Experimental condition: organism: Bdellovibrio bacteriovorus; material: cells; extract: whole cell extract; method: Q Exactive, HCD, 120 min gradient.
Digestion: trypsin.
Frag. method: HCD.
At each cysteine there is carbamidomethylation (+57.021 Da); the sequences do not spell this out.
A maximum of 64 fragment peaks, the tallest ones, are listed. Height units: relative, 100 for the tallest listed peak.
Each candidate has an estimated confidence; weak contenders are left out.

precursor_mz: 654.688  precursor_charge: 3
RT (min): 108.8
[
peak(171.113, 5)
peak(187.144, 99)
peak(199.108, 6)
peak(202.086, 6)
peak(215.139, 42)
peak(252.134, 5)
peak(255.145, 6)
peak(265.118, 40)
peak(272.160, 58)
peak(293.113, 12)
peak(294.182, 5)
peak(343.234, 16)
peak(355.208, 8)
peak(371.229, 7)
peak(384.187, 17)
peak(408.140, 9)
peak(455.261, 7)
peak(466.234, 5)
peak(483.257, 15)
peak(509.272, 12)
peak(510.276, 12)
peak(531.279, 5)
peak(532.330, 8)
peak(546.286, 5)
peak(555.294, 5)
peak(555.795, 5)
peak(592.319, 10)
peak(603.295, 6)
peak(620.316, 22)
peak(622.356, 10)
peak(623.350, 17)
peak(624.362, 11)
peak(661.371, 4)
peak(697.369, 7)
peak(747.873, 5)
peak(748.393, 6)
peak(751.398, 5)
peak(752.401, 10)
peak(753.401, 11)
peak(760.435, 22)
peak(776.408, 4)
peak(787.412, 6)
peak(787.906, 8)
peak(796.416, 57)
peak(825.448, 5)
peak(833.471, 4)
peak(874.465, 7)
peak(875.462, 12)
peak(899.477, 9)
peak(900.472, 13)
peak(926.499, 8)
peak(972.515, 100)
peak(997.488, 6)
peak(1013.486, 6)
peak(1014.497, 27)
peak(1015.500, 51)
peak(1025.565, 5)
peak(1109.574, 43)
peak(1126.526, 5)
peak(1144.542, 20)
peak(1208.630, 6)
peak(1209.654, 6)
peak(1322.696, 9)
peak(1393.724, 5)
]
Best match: TIGVPTANVHPDVEFIPR, 99%
Modifications: none
Calculated monoisotopic mass: 1961.0371 Da
Matched intensity: 61%
Cleavages seen: 11 of 17
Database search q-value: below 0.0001
Protein: Riboflavin biosynthesis protein (B9G79_11305, A0A1Z3N9L5)
Neutral mass: 1961.042 Da
Ions assigned:
internal IG 171.113
a2 187.144
internal PT 199.108
b2 215.139
y2-NH3 255.145
b3 272.160
a4 343.234
b4 371.229
internal PTAN 384.187
internal PTANV 483.257
y4 532.330
y9-H2O++ 546.286
y9++ 555.294
y9++ M+1 555.795
internal PTANVH 620.316
b7-H2O 622.356
y5 661.371
y12++ 697.369
y6 760.435
y14-H2O++ 787.412
y14-NH3++ 787.906
y14++ 796.416
y16++ 874.465
y7 875.462
y8 972.515
y9 1109.574
y11 1322.696
y12 1393.724